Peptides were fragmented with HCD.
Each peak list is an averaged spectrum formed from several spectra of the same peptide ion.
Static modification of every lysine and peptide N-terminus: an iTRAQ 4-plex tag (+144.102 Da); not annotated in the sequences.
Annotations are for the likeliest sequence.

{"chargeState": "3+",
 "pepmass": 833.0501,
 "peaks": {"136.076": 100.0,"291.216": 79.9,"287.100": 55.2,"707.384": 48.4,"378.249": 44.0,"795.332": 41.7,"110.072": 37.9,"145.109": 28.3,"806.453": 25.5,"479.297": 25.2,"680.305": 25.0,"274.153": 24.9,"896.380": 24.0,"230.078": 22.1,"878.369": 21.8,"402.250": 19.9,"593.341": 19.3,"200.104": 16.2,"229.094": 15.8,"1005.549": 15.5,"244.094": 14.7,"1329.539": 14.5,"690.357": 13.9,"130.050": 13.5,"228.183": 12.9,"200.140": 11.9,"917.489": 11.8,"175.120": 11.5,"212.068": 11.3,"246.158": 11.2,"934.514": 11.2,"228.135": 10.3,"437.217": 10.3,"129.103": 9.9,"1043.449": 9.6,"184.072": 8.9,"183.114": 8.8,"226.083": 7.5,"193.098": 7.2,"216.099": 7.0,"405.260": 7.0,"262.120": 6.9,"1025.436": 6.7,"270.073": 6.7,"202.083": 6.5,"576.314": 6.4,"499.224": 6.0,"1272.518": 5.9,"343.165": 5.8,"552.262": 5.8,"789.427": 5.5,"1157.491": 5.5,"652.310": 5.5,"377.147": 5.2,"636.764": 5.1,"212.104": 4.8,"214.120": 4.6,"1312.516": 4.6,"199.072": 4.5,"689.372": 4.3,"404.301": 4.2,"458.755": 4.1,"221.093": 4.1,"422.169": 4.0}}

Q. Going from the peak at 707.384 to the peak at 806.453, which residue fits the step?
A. The gap amounts to 99.069; the matching residue is valine (V) at residue mass 99.068.

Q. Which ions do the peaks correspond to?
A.
  136.076 imm Y
  145.109 whole tag
  193.098 internal GY-28
  200.104 internal AQ
  200.140 internal QV-28
  202.083 internal ND-28
  214.120 internal VN
  216.099 internal NT
  221.093 internal GY
  226.083 internal NE-18
  228.135 internal QV
  229.094 internal NN
  230.078 internal ND
  244.094 internal NE
  246.158 a1
  262.120 internal FN
  274.153 b1
  287.100 internal NDG
  291.216 y1
  377.147 internal FND
  378.249 y2
  437.217 b2
  458.755 y7-18(2+)
  479.297 y3
  576.314 y4-17
  593.341 y4
  652.310 a4
  680.305 b4
  689.372 y5-18
  690.357 y5-17
  707.384 y5
  789.427 y6-17
  795.332 b5
  806.453 y6
  878.369 b6-18
  896.380 b6
  917.489 y7-17
  934.514 y7
  1005.549 y8
  1025.436 b7-18
  1043.449 b7
  1157.491 b8
  1272.518 b9
  1312.516 b10-17
  1329.539 b10

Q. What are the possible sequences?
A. EYNEDTFNDGYAQVNNTSK, almost certain, 99%